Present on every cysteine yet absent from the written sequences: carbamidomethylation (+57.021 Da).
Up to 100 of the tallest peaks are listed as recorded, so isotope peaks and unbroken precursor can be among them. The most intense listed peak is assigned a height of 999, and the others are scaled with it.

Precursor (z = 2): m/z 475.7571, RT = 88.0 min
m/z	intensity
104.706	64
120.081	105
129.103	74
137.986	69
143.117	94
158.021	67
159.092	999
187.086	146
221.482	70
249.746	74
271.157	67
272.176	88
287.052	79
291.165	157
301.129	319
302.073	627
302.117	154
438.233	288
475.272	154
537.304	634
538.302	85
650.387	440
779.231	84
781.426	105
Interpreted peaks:
- y(3), 291.165
- y(4), 438.233
- y(5), 537.304
- y(6), 650.387
- b(3), 301.129
- y(1)-H2O, 129.103
- immonium F, 120.081
- immonium W, 159.092
Interpretation: GGWLVFSGK
Match confidence: confident, 99%
Mods: none; Mass error: -2.6 ppm; Matched intensity: 60%; Protein: L-lactate dehydrogenase (BSQ49_01840, A0A3Q8CS72); Residues: 215-223; Organism: Liquorilactobacillus hordei; Residues the ladder does not order: G1-W3, S7-K9

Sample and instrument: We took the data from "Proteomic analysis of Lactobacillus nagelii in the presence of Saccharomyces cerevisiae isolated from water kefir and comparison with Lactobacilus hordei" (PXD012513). Sample details: organism: Liquorilactobacillus hordei; strain: TMW 1.1822; material: whole culture cells; treatment: none (single culture); time: 10 hour; medium: water kefir medium. The proteins underwent trypsin digestion. The measurements used Q Exactive HF as the mass spectrometer and HCD for fragmentation.